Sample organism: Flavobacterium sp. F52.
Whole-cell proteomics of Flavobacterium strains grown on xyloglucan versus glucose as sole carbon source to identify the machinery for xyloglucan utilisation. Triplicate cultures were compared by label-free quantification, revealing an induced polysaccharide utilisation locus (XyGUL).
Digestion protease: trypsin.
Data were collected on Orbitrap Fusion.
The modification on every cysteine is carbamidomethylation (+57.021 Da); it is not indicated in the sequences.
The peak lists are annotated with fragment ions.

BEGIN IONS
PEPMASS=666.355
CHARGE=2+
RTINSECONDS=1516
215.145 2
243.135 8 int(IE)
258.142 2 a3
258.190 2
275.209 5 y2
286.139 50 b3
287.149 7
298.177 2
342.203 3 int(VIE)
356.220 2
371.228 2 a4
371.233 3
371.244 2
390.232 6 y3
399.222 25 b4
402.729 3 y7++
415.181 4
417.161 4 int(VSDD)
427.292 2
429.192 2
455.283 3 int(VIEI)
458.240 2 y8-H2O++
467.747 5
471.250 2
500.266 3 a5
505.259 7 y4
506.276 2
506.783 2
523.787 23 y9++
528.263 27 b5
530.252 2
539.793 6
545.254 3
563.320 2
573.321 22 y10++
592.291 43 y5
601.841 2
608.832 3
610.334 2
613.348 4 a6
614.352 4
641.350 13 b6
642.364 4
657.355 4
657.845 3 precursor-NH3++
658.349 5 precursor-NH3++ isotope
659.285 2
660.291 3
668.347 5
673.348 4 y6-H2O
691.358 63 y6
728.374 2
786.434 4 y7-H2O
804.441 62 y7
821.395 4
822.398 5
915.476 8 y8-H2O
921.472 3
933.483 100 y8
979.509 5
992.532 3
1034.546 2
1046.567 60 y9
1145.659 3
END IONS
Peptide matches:
  DAVIEIVSDDKK	confident
PTMs: none; Calculated mass: 1330.6980 Da; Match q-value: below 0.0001; Precursor neutral mass: 1330.695 Da; Residues whose order the peaks leave open: D1-A2